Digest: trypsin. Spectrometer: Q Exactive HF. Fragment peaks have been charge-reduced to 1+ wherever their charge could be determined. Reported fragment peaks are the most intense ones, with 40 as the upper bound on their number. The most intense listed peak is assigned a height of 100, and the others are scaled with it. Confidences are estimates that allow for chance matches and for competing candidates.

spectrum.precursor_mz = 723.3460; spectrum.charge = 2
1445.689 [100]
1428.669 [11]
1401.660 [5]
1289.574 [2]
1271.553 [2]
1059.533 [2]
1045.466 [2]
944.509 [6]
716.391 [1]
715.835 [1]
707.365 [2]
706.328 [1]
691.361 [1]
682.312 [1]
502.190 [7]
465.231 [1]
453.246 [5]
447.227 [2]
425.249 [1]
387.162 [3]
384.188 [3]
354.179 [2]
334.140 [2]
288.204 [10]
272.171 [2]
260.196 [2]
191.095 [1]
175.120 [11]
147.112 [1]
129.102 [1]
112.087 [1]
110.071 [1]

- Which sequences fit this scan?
  RDDDVETITPER [high, 99%]

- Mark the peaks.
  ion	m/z
prec	1445.689
y1	175.120
b4	502.190
y8	944.509
b3	387.162
y3-NH3	384.188
y11	1289.574
y9	1059.533
b11	1271.553
b9	1045.466
y6	716.391
Imm-R-NH3	112.087

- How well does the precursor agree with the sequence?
  Calculated m/z: 723.3470; error: -1.4 ppm.

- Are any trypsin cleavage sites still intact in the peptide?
  The peptide has 1, after R1.